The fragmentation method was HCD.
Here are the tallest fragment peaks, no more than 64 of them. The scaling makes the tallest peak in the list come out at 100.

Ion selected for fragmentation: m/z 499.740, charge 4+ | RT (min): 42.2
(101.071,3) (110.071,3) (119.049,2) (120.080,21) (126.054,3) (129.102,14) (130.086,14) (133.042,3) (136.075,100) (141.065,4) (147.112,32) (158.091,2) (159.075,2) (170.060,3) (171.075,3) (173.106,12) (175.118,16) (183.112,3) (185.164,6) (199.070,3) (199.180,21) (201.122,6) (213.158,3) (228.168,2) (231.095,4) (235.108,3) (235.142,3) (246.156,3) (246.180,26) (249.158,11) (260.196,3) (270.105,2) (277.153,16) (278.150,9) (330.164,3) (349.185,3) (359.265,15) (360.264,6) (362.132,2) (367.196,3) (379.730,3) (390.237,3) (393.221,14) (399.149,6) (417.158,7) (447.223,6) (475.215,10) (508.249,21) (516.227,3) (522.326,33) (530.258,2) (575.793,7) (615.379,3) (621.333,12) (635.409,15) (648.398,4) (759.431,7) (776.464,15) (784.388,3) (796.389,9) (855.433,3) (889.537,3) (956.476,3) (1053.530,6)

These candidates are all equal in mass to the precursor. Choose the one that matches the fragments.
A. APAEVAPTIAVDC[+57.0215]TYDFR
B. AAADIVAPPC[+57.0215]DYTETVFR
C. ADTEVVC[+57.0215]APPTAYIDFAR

C, which is ADTEVVC[+57.0215]APPTAYIDFAR. b and y ions with a match: 1 for A, 1 for B and 12 for C.

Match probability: 0.99
Fragment matches: {"136.075": "Imm-Y", "508.249": "y4", "120.080": "Imm-F", "175.118": "y1", "393.221": "y3", "621.333": "y5", "575.793": "y10^2", "417.158": "b4", "1053.530": "y9", "447.223": "int IDFA", "399.149": "b4-H2O", "956.476": "y8", "133.042": "Imm-C(cam)", "330.164": "int TEV", "784.388": "y6", "367.196": "int APPT", "516.227": "b5", "246.156": "y2", "855.433": "y7", "270.105": "b3-H2O", "159.075": "a2", "530.258": "int PPTAY", "158.091": "y1-NH3"}